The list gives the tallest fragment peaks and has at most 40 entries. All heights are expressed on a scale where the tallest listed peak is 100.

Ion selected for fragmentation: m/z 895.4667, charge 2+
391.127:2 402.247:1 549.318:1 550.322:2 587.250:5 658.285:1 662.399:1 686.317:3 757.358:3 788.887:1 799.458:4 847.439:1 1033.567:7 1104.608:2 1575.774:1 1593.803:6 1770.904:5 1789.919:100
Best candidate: PVTC[+57.0215]EVAPHHLFLNR, probability 99%
Mods: carbamidomethylation on C4; Elemental formula: C80H124N24O21S; Precursor error: +5.3 ppm; Intensity explained: 93%; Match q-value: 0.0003; From protein: Multifunctional protein CAD (Cad, B2RQC6); Species: Mus musculus; Measured neutral mass: 1788.919 Da
Explained peaks: TC[+57.0215]E internal 391.127; y(3) 402.247; y(4) 549.318; b(5) 587.250; y(5) 662.399; b(6) 686.317; b(7) 757.358; y(13)-NH3 2+ 788.887; y(6) 799.458; y(8) 1033.567; y(9) 1104.608; y(13)-H2O 1575.774; y(13) 1593.803; precursor 1789.919

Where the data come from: The sample under study is from Mus musculus. Proteins interacting with YBX1 were immunoprecipitated from total lysate of mouse bone marrow myeloma cells using a YBX1 antibody and identified by mass spectrometry. Recorded for this sample: material: bone marrow myeloma cells; treatment: immunoprecipitation with anti-YBX1 antibody; extract: YBX1 immunoprecipitate, in-gel trypsin digest. The peptides come from proteins digested with trypsin. MS instrument: Q Exactive HF | fragmentation: CID.